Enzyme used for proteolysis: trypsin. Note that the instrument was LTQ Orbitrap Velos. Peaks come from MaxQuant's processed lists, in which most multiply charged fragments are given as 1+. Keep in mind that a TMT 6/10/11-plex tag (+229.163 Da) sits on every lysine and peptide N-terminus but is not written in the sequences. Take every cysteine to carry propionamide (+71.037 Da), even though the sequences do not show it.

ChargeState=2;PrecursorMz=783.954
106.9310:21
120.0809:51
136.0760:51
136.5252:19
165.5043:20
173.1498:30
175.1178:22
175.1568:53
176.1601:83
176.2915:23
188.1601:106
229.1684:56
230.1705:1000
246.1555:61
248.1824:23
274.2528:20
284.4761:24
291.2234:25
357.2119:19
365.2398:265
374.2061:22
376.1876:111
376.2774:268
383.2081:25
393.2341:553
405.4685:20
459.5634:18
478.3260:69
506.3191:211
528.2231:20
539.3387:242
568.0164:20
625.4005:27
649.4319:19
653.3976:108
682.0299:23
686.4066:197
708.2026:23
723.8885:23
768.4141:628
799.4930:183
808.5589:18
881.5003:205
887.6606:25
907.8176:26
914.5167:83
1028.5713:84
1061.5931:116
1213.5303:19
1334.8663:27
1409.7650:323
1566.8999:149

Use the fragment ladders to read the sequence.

Since the precursor at m/z 783.954 has charge 2+, its neutral mass is 1565.893 Da.

y fragments, read from the C-terminus, starting with one water and one proton (19.018):
y1 376.2774: +357.2596 = K(+229.16)
y2 539.3387: +163.0613 = Y
y3 686.4066: +147.0679 = F
y4 799.4930: +113.0864 = L/I
y5 914.5167: +115.0237 = D
y6 1061.5931: +147.0764 = F
Subtracting the last y ion from MH+: 505.31 = perhaps L/I + Y, after taking off the terminal +229.16 (order unknown)

b-ion ladder, read starting at the N-terminus, from a single proton (1.007):
b1 393.2341: +392.2268 = Y with the terminal +229.16
b2 506.3191: +113.0850 = L/I
b3 653.3976: +147.0785 = F
b4 768.4141: +115.0165 = D
b5 881.5003: +113.0862 = L/I
b6 1028.5713: +147.0710 = F
From: last b ion; to: whole peptide (MH+ - H2O); difference: 520.32 = perhaps K(+229.16) + Y (order unknown)

The peptide matched here is YIFDLFYK; its mass is calculated as 1565.890 Da. The ladders do not distinguish L from I.

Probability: 0.99
Matched peaks:
whole tag	230.1705
b4	768.4141
b1	393.2341
y1	376.2774
a1	365.2398
y2	539.3387
b2	506.3191
b5	881.5003
y3	686.4066
y4	799.4930
precursor	1566.8999
y6	1061.5931
internal-IFD	376.1876
b3	653.3976
b6	1028.5713
y5	914.5167
a2	478.3260
imm(F)	120.0809
imm(Y)	136.0760
a3	625.4005